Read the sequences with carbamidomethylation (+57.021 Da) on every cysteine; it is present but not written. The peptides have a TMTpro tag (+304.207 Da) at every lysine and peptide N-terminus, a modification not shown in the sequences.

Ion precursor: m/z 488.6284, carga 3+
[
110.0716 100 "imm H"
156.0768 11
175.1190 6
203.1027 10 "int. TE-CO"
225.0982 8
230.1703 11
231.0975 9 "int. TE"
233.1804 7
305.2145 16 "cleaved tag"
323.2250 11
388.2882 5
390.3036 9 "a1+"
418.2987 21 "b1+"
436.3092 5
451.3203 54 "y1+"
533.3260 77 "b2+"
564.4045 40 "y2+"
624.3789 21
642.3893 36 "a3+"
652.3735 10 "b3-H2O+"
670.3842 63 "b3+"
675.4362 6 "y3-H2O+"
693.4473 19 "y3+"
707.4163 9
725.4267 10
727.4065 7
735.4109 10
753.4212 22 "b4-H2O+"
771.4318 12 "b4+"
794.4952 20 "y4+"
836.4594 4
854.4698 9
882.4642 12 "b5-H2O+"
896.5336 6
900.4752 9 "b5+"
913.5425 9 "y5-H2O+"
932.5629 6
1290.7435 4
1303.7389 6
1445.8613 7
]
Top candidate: LN[+0.9840]HTELK (0.99)
Modifications: deamidation on N2
Chemical formula: C53[13C]14H112N12[15N]4O19
Monoisotopic mass: 1462.8641 Da
Mass error: -0.5 ppm
Intensity explained: 77%
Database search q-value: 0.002
Observed mass: 1462.863 Da
Order taken from the database: none

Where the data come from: The material is from Python bivittatus. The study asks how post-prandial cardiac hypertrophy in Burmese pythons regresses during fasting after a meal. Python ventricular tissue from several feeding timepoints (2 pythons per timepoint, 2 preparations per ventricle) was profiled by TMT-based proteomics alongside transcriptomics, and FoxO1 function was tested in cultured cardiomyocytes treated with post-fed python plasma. The sample: material: heart ventricle tissue; mixed: pooled feeding timepoints (TMT multiplex). Peptides were generated by digestion with trypsin. Measurements were performed with Q Exactive HF-X as the instrument. Fragment peaks have been charge-reduced to 1+ wherever their charge could be determined.